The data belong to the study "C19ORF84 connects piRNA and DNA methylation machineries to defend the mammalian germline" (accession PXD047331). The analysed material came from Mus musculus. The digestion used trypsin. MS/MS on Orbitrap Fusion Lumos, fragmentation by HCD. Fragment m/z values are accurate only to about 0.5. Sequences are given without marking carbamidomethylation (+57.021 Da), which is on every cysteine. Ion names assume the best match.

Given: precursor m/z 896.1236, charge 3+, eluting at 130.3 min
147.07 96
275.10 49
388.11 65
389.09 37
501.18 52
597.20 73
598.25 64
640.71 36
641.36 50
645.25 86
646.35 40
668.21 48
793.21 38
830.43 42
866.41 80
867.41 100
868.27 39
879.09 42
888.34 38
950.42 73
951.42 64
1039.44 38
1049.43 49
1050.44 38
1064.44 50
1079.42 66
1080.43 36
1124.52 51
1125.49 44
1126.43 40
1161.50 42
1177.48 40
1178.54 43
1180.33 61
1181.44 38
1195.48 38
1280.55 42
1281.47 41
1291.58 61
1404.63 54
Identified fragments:
* 640.71 = b11(2+)
* 645.25 = y7
* 646.35 = y7 iso1
* 950.42 = y10
* 1079.42 = y11
* 1080.43 = y11 iso1
* 1280.55 = b11
* 1281.47 = b11 iso1
Putative IDs:
1. EIEIAHVCTVQILTEGFTPGAGSTR, fairly high
Formula: C116H188N32O39S; Precursor mass error: +2.1 ppm; Bond coverage: 4 of 24; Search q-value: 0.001; Source protein: Zinc finger FYVE domain-containing protein 21 (Zfyve21, Q8VCM3); Residues whose order the peaks leave open: E1-Q11, I12-T14, G16-T18, P19-R25